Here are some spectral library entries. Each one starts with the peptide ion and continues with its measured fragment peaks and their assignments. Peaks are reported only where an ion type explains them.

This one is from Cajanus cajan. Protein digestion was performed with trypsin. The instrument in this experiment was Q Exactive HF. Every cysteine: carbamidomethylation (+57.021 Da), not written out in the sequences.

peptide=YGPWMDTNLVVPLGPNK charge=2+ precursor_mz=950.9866
155.081		39 = int GP
159.092		45 = Imm-W
256.144		169 = int PW-CO
284.139		172 = int PW
341.161		55 = int GPW
358.207		110 = y3
415.230		242 = y4
530.208		54 = int PWMD
625.367		1000 = y6
635.266		35 = b5
724.439		218 = y7
750.294		34 = b6
823.501		56 = y8
936.588		54 = y9
1266.704		116 = y12
1397.749		117 = y13
Confidence: secure, 99%

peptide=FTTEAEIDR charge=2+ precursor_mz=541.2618
158.092		91 = y1-NH3
175.119		747 = y1
185.092		57 = int TT-H2O
201.087		37 = int EA
203.103		134 = int TT
213.087		32 = int TE-H2O
221.128		343 = a2
231.098		95 = int TE
231.113		175 = b2-H2O
249.123		53 = b2
273.120		47 = y2-NH3
302.134		44 = int TEA
332.161		33 = b3-H2O
386.204		37 = y3-NH3
403.229		159 = y3
532.273		201 = y4
603.309		650 = y5
714.341		53 = y6-H2O
732.352		390 = y6
833.400		1000 = y7
934.449		314 = y8
Confidence: secure, 99%

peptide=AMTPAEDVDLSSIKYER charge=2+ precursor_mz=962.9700
141.102		203 = int PA-CO
169.097		340 = int PA
171.113		43 = int TP-CO
175.090		334 = a2
175.119		289 = y1
199.107		53 = int TP
203.085		499 = b2
233.096		36 = int MT
252.135		147 = int TPA-H2O
270.144		139 = int TPA
298.140		285 = int PAE
304.132		172 = b3
304.162		53 = y2
316.114		69 = int AED
399.188		46 = int TPAE
413.167		499 = int PAED
467.224		336 = y3
512.235		172 = int PAEDV
583.255		41 = b6-H2O
595.321		259 = y4
627.260		275 = int PAEDVD
662.844		45 = y11++
708.406		55 = y5
727.363		126 = y12++
795.436		276 = y6
852.925		55 = y15-H2O++
861.931		211 = y15++
882.468		776 = y7
995.553		781 = y8
1093.556		45 = y9-NH3
1110.579		1000 = y9
1209.644		407 = y10
1324.673		694 = y11
1435.698		61 = y12-H2O
1453.714		426 = y12
1524.745		329 = y13
1604.790		49 = y14-NH3
Confidence: secure, 99%

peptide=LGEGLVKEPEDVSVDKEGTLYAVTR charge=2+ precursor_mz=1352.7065
244.093		39 = int GEG
270.181		30 = int GLV
300.155		35 = b3
329.181		34 = a4
357.177		140 = b4
442.266		145 = a5
446.271		33 = y4
452.247		28 = b5-H2O
470.261		139 = b5
541.334		158 = a6
551.320		32 = b6-H2O
569.329		105 = b6
609.335		33 = y5
697.425		49 = b7
798.469		37 = a8
808.457		320 = b8-H2O
826.466		382 = b8
880.488		154 = y8
939.975		89 = y17++
1009.525		39 = y9
1068.545		144 = y19++
1118.075		89 = y20++
1137.625		444 = y10
1167.593		126 = b11
1203.132		50 = y22++
1252.655		42 = y11
1343.700		48 = prec-H2O++
1344.202		192 = prec-NH3++
1438.756		190 = y13
1537.816		312 = y14
1567.776		54 = b15
1652.845		110 = y15
1878.942		1000 = y17
1989.981		85 = y18-H2O
2007.995		186 = y18
2136.083		200 = y19
Confidence: secure, 99%